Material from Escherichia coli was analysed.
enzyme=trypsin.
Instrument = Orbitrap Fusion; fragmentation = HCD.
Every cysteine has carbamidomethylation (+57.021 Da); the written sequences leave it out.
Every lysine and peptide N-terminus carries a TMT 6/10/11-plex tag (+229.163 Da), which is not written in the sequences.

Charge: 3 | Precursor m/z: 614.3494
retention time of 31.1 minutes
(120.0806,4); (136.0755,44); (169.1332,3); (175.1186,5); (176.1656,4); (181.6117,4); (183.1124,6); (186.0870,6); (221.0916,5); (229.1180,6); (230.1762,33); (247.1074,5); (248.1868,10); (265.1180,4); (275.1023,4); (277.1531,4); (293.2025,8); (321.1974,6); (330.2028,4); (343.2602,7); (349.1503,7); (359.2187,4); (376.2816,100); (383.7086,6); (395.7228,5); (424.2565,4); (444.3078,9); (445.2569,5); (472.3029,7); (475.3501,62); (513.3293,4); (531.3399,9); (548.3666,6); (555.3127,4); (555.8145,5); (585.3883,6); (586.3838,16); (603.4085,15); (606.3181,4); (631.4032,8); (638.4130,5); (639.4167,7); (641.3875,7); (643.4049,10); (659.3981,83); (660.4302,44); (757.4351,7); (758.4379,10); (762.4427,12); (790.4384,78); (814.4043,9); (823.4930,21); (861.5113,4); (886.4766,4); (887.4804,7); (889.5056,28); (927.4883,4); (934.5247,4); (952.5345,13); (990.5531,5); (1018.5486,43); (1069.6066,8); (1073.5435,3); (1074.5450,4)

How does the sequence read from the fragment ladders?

At charge 3+, a precursor m/z of 614.3494 gives a neutral mass of 1840.026 Da.

y series, read from the C-terminus, beginning at water plus a proton (19.018):
y1 376.2816: +357.2638 = K(+229.16)
y2 475.3501: +99.0685 = V
y3 603.4085: +128.0584 = Q
y4 660.4302: +57.0217 = G
y5 823.4930: +163.0628 = Y
y6 952.5345: +129.0415 = E
The last y ion falls 888.50 short of MH+, which corresponds to an unassigned stretch

Reading from the N-terminal end, the b series starts at a proton (1.007):
b1 343.2602: +342.2529 = L/I with the terminal +229.16
b2 444.3078: +101.0476 = T
b3 531.3399: +87.0321 = S
b4 659.3981: +128.0582 = Q
b5 790.4384: +131.0403 = M
b6 889.5056: +99.0672 = V
b7 1018.5486: +129.0430 = E

The match is LTSQMVEYGQVK (calculated mass 1840.017 Da). The steps do not tell L from I, so the letters chosen there are not shown by the ladders.

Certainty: very high
Annotation: 376.28 is y1, 659.40 is b4, 790.44 is b5, 475.35 is y2, 136.08 is immonium Y, 660.43 is y4, 1018.55 is b7, 889.51 is b6, 823.49 is y5, 586.38 is y3-17, 603.41 is y3, 952.53 is y6, 762.44 is a5, 643.40 is y4-17, 531.34 is b3, 444.31 is b2, 631.40 is a4, 641.39 is b4-18, 343.26 is b1, 186.09 is internal-GQ, 990.55 is a7, 513.33 is b3-18, 861.51 is a6, 934.52 is y6-18